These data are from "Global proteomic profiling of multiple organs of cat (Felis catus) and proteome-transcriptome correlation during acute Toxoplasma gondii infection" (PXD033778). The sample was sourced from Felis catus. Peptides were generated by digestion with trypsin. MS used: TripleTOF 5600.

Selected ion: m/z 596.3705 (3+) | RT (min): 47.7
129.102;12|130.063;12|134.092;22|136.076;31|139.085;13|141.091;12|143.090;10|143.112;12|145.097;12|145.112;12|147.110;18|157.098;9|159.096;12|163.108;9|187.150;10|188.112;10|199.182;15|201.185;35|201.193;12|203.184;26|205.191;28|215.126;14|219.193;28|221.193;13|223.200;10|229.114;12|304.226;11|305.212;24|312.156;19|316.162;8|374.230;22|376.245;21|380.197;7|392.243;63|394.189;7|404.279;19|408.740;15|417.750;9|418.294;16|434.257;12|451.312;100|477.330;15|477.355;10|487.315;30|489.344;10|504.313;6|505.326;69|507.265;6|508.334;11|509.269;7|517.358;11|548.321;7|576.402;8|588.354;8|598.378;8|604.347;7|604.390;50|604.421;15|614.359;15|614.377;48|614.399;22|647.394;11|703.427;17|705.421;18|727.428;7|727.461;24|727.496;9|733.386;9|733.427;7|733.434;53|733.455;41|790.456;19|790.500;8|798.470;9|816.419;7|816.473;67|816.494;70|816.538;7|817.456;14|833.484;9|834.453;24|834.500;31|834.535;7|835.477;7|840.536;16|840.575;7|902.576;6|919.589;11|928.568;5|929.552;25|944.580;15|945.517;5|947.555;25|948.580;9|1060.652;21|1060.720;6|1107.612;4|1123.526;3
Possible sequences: {"[iTRAQ8plex]-SIVETILIYK[iTRAQ8plex]": 0.99}
Calculated mass: 1786.1065 Da
Matched intensity: 40%
Source protein: mitogen-activated protein kinase kinase kinase (MAP3K5, A0ABI7WVH5)
Taxon: Felis catus
Residues whose order the peaks leave open: none
Marked peaks:
136.08  imm Y
305.21  tag ion
392.24  b1
451.31  y1
477.33  a2
487.32  b2-H2O
505.33  b2
576.40  a3
604.39  b3
614.38  y2
727.46  y3
733.43  b4
816.47  b5-H2O
834.50  b5
840.54  y4
929.55  b6-H2O
947.56  b6
1060.65  b7